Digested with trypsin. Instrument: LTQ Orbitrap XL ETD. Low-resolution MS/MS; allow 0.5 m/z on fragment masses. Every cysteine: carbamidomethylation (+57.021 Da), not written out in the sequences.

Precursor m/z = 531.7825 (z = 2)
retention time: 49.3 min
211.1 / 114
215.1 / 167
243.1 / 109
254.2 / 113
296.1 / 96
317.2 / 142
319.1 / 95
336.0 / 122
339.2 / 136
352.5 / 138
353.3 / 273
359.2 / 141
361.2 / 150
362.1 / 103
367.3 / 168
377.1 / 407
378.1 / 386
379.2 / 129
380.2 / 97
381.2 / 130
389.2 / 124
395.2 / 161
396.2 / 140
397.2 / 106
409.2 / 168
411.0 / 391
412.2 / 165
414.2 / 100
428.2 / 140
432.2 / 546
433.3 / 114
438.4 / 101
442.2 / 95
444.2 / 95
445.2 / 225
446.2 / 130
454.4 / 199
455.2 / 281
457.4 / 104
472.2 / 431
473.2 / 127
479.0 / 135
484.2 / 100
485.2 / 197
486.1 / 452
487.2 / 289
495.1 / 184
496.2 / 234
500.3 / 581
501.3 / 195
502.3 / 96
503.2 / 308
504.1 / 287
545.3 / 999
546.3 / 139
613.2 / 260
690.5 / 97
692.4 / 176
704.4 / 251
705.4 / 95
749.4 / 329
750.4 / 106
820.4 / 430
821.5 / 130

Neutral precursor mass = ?
1061.550 Da, i.e. (m/z − 1.00728) × 2.

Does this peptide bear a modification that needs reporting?
No reportable modification.

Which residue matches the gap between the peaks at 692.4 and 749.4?
The observed gap, 57.0, agrees with the residue mass of glycine (G), 57.0.

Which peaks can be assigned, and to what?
{"y(3)+": 317.2, "y(4)+": 432.2, "y(5)+": 545.3, "y(6)+": 692.4, "y(7)+": 749.4, "y(8)+": 820.4, "y(8)++": 411.0, "b(2)+": 243.1, "y(4)-H2O+": 414.2, "b(3)-H2O+": 296.1, "b(4)-H2O+": 353.3, "b(5)-H2O+": 500.3, "a(2)+": 215.1, "y(4)+ isotope": 433.3, "b(5)-H2O+ isotope": 501.3, "y(5)+ isotope": 546.3, "y(7)+ isotope": 750.4, "y(8)+ isotope": 821.5}

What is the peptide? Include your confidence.
  EIAGFLDAAR - high

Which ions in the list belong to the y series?
y3, y4, y5, y6, y7 and y8.

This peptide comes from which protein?
Mitochondrial processing peptidase alpha subunit (TCDM_04657, V5BQ54), residues 364 to 373.

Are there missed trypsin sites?
It has none.